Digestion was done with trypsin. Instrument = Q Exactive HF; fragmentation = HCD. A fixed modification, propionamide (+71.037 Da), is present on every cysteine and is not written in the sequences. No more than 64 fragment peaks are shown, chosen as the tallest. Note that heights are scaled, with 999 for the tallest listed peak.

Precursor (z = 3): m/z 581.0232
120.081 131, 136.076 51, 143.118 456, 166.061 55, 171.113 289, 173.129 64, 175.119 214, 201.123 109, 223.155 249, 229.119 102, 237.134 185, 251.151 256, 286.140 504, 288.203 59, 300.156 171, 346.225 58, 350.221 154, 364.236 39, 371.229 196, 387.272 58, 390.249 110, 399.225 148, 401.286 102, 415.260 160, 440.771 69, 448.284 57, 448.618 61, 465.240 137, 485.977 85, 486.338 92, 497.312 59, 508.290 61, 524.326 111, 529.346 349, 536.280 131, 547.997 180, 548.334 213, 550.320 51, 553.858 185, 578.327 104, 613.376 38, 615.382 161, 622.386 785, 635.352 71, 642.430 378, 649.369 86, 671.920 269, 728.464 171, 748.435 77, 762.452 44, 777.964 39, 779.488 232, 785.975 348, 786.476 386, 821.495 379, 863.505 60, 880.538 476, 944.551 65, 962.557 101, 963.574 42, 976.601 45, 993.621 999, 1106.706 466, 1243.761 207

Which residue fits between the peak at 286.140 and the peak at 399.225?
The residue mass of leucine or isoleucine (L/I) is 113.084, which matches the gap of 113.085.

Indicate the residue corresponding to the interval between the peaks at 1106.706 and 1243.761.
A difference of 137.055 is observed; it matches histidine (H), residue mass 137.059.

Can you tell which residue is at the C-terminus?
Arginine, R.

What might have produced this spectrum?
VADLVHILTHLQLLR (0.99)

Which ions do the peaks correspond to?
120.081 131 [unknown], 136.076 51 [unknown], 143.118 456 [a2], 166.061 55 [unknown], 171.113 289 [b2], 173.129 64 [unknown], 175.119 214 [y1], 201.123 109 [int(DL-CO)], 223.155 249 [int(HI-CO)], 229.119 102 [int(DL)], 237.134 185 [int(VH)], 251.151 256 [int(HI)], 286.140 504 [b3], 288.203 59 [y2], 300.156 171 [int(ADL)], 346.225 58 [unknown], 350.221 154 [int(LVH)], 364.236 39 [int(HIL)], 371.229 196 [a4], 387.272 58 [unknown], 390.249 110 [y6²⁺], 399.225 148 [b4], 401.286 102 [y3], 415.260 160 [unknown], 440.771 69 [y7²⁺], 448.284 57 [unknown], 448.618 61 [unknown], 465.240 137 [unknown], 485.977 85 [y12³⁺], 486.338 92 [unknown], 497.312 59 [y8²⁺], 508.290 61 [unknown], 524.326 111 [unknown], 529.346 349 [y4], 536.280 131 [unknown], 547.997 180 [y14³⁺], 548.334 213 [y14³⁺ iso1], 550.320 51 [b10²⁺], 553.858 185 [y9²⁺], 578.327 104 [unknown], 613.376 38 [y10-H2O²⁺], 615.382 161 [unknown], 622.386 785 [y10²⁺], 635.352 71 [b6], 642.430 378 [y5], 649.369 86 [unknown], 671.920 269 [y11²⁺], 728.464 171 [y12²⁺], 748.435 77 [b7], 762.452 44 [unknown], 777.964 39 [unknown], 779.488 232 [y6], 785.975 348 [y13²⁺], 786.476 386 [y13²⁺ iso1], 821.495 379 [y14²⁺], 863.505 60 [y7-NH3], 880.538 476 [y7], 944.551 65 [b9-H2O], 962.557 101 [unknown], 963.574 42 [unknown], 976.601 45 [y8-NH3], 993.621 999 [y8], 1106.706 466 [y9], 1243.761 207 [y10]